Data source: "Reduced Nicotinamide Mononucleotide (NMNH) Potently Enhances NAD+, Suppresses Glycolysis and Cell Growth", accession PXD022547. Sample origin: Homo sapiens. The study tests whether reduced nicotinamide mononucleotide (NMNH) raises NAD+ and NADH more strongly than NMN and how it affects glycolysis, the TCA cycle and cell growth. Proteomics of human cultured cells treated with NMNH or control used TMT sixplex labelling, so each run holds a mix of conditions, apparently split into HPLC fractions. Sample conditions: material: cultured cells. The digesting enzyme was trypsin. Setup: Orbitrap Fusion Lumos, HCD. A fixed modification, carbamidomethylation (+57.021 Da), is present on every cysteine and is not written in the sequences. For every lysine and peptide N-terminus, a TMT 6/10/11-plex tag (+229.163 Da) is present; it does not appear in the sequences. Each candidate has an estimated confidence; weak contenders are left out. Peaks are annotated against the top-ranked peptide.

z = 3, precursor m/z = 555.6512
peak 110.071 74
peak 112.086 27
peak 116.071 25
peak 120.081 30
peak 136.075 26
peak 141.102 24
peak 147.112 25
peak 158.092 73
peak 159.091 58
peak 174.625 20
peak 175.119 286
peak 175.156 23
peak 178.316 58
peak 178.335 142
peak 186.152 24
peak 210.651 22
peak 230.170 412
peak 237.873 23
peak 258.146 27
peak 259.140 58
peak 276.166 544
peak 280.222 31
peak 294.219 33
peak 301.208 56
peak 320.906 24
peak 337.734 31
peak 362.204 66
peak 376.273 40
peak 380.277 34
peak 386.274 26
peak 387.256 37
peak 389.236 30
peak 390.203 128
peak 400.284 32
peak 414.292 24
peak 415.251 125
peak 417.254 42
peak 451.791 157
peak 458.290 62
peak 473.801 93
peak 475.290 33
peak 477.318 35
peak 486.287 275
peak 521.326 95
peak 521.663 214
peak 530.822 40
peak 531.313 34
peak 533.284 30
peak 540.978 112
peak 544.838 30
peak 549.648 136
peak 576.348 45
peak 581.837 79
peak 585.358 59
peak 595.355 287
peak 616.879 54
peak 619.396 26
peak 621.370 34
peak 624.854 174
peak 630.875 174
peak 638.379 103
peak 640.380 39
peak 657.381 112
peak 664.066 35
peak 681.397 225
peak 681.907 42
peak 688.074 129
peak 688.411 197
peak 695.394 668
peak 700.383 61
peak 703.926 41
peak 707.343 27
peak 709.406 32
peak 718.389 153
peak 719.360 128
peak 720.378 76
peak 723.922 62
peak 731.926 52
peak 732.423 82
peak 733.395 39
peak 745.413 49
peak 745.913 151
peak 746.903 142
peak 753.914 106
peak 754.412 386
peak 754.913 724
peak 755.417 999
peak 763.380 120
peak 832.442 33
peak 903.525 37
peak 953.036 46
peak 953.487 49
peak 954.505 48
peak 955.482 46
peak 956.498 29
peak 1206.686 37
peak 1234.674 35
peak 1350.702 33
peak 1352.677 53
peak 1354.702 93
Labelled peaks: 112.086 immonium R-NH3, 158.092 y1-NH3, 175.119 y1, 230.170 cleaved tag, 259.140 y2-NH3, 276.166 y2, 362.204 a1, 390.203 b1, 417.254 y5++, 473.801 y6++, 475.290 a2, 549.648 p-H2O+++, 581.837 y8++, 595.355 b6++, 630.875 b7++, 638.379 y9++, 695.394 b8++, 719.360 b4, 745.913 b9++, 832.442 b5
Proposed peptides:
1. CISELKAETR, high
Modified residues: only the fixed ones; Theoretical neutral mass: 1663.9333 Da; Error: -0.9 ppm; Bond coverage: 8 of 9; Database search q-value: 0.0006; Stretches of unproven order: S3-E4